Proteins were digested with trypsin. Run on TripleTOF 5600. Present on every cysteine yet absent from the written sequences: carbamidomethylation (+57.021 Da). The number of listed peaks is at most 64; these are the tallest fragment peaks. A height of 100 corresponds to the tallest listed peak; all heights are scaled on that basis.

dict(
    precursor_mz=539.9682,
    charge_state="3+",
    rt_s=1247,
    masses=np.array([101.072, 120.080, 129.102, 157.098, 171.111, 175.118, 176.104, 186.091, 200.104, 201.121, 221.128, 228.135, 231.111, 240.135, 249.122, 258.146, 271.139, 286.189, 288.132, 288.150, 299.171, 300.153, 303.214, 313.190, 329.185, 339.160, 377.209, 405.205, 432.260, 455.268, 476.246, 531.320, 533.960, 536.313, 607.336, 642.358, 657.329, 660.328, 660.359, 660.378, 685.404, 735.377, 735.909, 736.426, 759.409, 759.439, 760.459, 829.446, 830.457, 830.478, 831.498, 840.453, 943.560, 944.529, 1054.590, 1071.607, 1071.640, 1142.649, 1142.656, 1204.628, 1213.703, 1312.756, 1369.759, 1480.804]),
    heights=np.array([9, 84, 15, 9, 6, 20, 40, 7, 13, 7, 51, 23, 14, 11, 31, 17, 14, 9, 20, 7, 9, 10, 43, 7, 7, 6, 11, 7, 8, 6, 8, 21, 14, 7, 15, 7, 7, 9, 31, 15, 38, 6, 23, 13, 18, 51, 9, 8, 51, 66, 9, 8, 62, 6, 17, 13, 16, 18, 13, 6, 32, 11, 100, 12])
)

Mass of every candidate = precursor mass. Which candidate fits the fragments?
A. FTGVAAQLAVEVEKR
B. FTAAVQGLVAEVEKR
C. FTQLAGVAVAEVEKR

A, peptide FTGVAAQLAVEVEKR. The counts of b and y ions that match are 20 for A, 11 for B and 10 for C.

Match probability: 99%
Ions assigned: y13 1369.759, immonium F 120.080, y7 830.478, y8 943.560, a2 221.128, y6 759.439, y2 303.214, y13 2+ 685.404, y11 1213.703, b2 249.122, y5 660.359, internal GVA 228.135, y14 2+ 735.909, y4 531.320, y1 175.118, b3-H2O 288.132, internal EK 258.146, y9-NH3 1054.590, internal GV-CO 129.102, y11 2+ 607.336, parent-H2O 3+ 533.960, b2-H2O 231.111, internal AAQ 271.139, internal AQ 200.104, y9 1071.607, y10 1142.656, y12 1312.756, internal EK-H2O 240.135, internal AVE 300.153, immonium Q 101.072, y2-NH3 286.189, internal GV 157.098, internal GVAA 299.171, y3 432.260, b5 476.246, internal TGVA 329.185, y9 2+ 536.313, internal AQL 313.190, y5-H2O 642.358, b4 405.205, b7-H2O 657.329, internal VA 171.111